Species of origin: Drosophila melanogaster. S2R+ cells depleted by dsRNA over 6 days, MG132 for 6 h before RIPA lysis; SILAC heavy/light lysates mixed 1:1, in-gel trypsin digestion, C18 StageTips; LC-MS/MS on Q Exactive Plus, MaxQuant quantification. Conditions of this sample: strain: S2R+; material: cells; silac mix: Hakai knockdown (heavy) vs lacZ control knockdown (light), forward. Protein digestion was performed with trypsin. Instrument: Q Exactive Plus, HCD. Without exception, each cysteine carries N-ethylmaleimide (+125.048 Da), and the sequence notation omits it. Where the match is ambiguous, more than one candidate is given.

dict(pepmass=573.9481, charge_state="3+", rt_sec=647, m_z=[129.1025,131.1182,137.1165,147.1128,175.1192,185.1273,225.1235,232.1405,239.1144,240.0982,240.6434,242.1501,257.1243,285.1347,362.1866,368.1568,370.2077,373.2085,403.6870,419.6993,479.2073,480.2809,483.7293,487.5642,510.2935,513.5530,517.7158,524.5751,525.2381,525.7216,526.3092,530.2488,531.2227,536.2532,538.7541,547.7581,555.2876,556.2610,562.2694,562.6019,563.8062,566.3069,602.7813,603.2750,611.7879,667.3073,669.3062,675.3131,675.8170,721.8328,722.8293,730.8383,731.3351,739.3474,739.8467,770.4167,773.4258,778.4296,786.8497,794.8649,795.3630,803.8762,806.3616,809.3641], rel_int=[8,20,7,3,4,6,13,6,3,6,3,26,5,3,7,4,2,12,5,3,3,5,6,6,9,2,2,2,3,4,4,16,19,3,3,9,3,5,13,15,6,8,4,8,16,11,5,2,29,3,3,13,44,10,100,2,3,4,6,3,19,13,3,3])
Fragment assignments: 185.1273 y1 +R(+10.01), 480.2809 y3 +R(+10.01)E, 240.6434 y3(2+), 362.1866 y5(2+) +QD, 419.6993 y6(2+) +D, 483.7293 y7(2+) +Q, 547.7581 y8(2+) +Q, 611.7879 y9(2+) +Q, 675.8170 y10(2+) +Q, 739.8467 y11(2+) +Q, 803.8762 y12(2+) +Q, 536.2532 y12(3+), 242.1501 b2 +LQ, 370.2077 b3 +Q, 538.7541 y8-H2O(2+), 602.7813 y9-H2O(2+), 603.2750 y9-NH3(2+), 667.3073 y10-NH3(2+), 730.8383 y11-H2O(2+), 731.3351 y11-NH3(2+), 794.8649 y12-H2O(2+), 795.3630 y12-NH3(2+), 225.1235 b2-NH3, 257.1243 internal QQ
Match: LQQQQQQDQDR(+10.01)ER(+10.01) (confident)
Modified residues: a heavy SILAC label on R11 and a heavy SILAC label on R13; Calculated mass: 1718.8199 Da; Error: +1.5 ppm; Backbone bonds with an ion: 10 of 12; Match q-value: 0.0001; Source protein: IP13321p (Dmel\CG15784, Q9W4C1); Organism: Drosophila melanogaster; Observed mass: 1718.822 Da; Order not shown by the fragments: Q9-D10, R11-E12